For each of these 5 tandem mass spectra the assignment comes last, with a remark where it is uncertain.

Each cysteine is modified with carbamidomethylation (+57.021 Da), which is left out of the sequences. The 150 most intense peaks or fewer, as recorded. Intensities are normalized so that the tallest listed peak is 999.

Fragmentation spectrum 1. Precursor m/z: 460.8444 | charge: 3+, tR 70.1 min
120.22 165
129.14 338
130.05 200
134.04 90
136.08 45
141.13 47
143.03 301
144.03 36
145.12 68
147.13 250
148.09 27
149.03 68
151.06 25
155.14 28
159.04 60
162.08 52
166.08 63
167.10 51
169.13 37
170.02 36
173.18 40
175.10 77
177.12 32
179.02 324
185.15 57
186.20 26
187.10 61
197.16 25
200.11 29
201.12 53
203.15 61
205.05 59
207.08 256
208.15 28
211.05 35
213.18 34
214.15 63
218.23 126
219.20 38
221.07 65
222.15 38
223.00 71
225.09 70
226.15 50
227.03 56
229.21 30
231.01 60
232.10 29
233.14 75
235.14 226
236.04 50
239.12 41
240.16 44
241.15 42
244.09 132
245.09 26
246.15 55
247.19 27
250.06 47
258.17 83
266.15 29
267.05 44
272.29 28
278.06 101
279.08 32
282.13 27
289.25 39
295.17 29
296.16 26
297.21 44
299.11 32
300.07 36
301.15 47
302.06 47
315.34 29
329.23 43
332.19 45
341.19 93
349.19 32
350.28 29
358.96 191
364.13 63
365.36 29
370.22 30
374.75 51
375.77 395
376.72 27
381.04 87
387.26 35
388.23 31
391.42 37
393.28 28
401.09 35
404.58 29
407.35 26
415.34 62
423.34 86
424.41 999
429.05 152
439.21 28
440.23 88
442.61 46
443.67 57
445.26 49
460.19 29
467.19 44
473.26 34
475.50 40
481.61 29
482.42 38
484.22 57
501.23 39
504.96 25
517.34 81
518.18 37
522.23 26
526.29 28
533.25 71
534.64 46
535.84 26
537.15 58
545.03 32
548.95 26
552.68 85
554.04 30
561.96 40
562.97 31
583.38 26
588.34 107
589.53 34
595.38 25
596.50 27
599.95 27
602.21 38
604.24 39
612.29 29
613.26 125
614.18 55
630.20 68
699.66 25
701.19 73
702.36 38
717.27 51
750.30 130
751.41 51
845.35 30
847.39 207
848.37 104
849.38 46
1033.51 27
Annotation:
* 175.10 = y1+
* 533.25 = y5+
* 717.27 = b6+
* 358.96 = b6++
* 424.41 = b7++
* 552.68 = y10-H2O++
Suggested sequence: EECSPNMDAGDR (85%)
Calculated monoisotopic mass: 1379.5082 Da; Precursor error: +2.3 ppm; Intensity explained: 14%; Neutral mass: 1379.511 Da

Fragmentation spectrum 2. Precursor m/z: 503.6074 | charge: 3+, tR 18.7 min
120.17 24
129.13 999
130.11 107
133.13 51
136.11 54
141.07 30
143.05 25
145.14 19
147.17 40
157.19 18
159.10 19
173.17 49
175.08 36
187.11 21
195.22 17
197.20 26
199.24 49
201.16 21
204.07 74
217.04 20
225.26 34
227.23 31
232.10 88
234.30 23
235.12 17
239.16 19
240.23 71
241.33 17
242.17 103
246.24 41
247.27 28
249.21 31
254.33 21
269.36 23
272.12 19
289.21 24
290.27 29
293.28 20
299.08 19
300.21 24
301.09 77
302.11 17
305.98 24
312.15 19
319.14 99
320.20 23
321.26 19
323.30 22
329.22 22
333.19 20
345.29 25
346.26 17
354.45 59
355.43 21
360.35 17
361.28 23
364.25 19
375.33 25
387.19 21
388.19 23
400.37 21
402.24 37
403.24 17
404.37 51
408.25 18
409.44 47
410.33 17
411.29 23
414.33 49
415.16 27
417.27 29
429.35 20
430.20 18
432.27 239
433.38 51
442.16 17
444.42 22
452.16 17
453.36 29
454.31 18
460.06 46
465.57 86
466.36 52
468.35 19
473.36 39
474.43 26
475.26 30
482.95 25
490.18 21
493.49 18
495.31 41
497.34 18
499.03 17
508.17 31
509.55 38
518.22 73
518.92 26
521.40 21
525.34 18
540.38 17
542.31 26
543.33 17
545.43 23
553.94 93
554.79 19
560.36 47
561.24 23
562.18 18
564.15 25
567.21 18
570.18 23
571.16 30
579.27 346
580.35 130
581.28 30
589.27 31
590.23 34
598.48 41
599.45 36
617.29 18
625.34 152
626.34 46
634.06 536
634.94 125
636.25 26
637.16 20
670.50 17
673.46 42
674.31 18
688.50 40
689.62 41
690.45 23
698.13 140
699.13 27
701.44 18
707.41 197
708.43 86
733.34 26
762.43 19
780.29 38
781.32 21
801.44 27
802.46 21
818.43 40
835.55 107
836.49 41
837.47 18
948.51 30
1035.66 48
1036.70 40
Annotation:
* 175.08 = y1+
* 232.10 = y2+
* 473.36 = b5+
* 560.36 = b6+
* 673.46 = b7+
* 120.17 = imm. F
* 561.24 = b6+ isotope
* 674.31 = b7+ isotope
Suggested sequence: QGLSSSIFTKDLGR (70%) or QLGSSSIFTKDLGR (20%)
The peaks leave doubt about the order of one residue pair.
Neutral mass: 1507.800 Da

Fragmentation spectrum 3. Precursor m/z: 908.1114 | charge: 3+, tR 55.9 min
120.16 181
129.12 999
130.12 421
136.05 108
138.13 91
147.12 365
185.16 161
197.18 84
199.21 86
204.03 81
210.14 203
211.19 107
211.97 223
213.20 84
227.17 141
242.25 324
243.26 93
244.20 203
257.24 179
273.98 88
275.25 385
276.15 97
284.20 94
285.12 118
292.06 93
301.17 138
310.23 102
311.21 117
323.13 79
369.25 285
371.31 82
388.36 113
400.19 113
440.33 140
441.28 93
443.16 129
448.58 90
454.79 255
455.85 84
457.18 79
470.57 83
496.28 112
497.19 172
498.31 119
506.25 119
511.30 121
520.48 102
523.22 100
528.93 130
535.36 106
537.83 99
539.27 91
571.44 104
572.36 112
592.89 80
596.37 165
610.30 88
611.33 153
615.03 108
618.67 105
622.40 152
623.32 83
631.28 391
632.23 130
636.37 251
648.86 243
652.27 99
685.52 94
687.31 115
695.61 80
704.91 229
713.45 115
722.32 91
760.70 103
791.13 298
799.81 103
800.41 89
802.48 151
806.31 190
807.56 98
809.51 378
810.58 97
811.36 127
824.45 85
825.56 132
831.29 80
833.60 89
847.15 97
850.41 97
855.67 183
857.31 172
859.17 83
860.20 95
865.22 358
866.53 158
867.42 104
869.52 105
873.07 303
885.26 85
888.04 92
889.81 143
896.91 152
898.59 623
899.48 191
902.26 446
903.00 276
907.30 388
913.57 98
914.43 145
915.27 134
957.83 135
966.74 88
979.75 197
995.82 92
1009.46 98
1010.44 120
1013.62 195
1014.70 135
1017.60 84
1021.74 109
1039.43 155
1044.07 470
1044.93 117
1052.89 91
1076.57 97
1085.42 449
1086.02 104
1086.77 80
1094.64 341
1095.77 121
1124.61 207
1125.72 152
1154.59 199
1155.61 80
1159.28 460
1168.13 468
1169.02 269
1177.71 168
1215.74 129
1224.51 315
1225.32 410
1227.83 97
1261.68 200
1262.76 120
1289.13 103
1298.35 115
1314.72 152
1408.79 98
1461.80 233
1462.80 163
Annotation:
* 147.12 = y1+
* 275.25 = y2+
* 388.36 = y3+
* 535.36 = y4+
* 1017.60 = y8+
* 1227.83 = y10+
* 244.20 = b2+
* 966.74 = b16++
* 1094.64 = b18++
* 1168.13 = b19++
* 1224.51 = b20++
* 129.12 = y1-H2O+
* 323.13 = y5-H2O++
* 1085.42 = b18-H2O++
* 1159.28 = b19-H2O++
* 120.16 = imm. F
* 136.05 = imm. Y
Suggested sequence: ENEFYMQLLQQALPPEQQM[Oxidation]LQK (90%)
Calculated monoisotopic mass: 2721.3142 Da; Precursor error: -0.7 ppm; Intensity explained: 19%; Neutral mass: 2721.312 Da

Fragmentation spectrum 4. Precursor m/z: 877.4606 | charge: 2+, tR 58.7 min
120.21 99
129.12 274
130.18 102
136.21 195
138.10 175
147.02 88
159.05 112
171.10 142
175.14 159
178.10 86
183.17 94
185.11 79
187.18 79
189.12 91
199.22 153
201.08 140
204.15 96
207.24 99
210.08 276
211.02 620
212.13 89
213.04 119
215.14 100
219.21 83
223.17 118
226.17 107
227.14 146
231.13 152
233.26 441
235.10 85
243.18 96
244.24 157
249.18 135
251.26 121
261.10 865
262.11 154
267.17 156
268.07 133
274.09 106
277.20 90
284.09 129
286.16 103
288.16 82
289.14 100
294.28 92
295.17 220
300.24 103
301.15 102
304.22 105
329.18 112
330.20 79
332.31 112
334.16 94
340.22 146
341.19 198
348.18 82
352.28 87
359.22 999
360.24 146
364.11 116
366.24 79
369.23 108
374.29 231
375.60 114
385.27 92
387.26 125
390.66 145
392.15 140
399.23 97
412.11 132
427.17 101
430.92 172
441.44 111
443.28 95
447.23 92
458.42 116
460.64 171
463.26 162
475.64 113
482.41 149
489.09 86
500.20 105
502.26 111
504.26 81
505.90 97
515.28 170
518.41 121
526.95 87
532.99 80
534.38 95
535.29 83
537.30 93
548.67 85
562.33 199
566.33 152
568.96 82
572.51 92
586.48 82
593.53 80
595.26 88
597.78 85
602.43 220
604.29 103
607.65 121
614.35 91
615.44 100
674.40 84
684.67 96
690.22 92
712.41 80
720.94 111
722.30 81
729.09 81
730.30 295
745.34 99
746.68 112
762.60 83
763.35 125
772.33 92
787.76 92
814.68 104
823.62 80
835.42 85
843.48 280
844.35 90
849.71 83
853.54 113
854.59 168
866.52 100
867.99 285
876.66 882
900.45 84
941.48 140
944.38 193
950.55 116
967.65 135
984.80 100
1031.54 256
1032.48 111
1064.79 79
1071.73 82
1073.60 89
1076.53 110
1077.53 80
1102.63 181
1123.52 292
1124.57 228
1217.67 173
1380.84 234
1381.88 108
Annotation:
* 175.14 = y1+
* 359.22 = y3+
* 458.42 = y4+
* 515.28 = y5+
* 602.43 = y6+
* 1217.67 = y12+
* 1380.84 = y13+
* 374.29 = b3+
* 537.30 = b4+
* 244.24 = y2-H2O+
* 199.22 = a2+
* 136.21 = imm. Y
* 360.24 = y3+ isotope
* 1381.88 = y13+ isotope
Suggested sequence: LLM[Oxidation]YKASSLESGVPSR (99%)
Calculated monoisotopic mass: 1752.9080 Da; Precursor error: -0.8 ppm; Intensity explained: 15%; Neutral mass: 1752.907 Da

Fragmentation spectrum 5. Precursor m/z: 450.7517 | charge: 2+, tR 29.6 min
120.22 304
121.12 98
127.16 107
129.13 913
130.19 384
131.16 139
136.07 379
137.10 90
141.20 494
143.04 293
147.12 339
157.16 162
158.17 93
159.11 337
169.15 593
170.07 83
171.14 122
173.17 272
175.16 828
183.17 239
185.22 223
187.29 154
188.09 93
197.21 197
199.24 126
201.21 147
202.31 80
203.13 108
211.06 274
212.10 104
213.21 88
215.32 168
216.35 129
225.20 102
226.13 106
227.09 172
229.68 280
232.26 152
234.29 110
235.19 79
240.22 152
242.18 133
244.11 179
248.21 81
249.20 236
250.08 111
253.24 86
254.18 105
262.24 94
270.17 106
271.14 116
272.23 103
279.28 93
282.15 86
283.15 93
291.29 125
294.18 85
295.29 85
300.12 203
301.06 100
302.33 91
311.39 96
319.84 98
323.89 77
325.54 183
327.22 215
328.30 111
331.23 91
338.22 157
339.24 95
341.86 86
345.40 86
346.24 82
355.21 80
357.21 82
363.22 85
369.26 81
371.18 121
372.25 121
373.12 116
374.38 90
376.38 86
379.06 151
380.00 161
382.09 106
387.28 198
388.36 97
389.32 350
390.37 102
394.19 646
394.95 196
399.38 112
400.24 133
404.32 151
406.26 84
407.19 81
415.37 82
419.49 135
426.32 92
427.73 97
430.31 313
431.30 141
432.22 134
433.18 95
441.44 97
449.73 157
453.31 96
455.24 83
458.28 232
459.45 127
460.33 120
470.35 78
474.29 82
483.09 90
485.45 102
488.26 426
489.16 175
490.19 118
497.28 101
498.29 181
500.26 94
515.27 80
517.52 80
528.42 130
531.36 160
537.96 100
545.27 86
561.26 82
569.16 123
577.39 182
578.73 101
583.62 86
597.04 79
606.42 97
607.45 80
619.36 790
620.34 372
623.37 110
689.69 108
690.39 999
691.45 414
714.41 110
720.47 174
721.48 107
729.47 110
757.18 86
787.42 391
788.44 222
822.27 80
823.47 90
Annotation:
* 175.16 = y1+
* 389.32 = y3+
* 488.26 = y4+
* 619.36 = y5+
* 690.39 = y6+
* 787.42 = y7+
* 394.19 = y7++
* 282.15 = b3+
* 157.16 = y1-H2O+
* 470.35 = y4-H2O+
* 183.17 = a2+
* 254.18 = a3+
* 390.37 = y3+ isotope
* 489.16 = y4+ isotope
* 620.34 = y5+ isotope
* 691.45 = y6+ isotope
* 788.44 = y7+ isotope
Suggested sequence: IPAMVVDR (98%)
Calculated monoisotopic mass: 899.4899 Da; Precursor error: -1.1 ppm; Intensity explained: 25%; Neutral mass: 899.489 Da

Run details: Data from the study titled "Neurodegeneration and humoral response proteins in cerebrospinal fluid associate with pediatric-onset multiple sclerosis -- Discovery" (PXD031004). The biological material was derived from Homo sapiens. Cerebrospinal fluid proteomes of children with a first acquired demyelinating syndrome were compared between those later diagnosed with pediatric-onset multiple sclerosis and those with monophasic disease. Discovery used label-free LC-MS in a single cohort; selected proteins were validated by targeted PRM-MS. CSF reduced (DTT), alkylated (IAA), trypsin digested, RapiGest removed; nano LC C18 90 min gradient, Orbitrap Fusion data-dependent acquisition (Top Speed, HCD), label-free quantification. Digested with trypsin. These spectra were measured on Orbitrap Fusion. The fragment scans are low resolution (about ±0.5 m/z).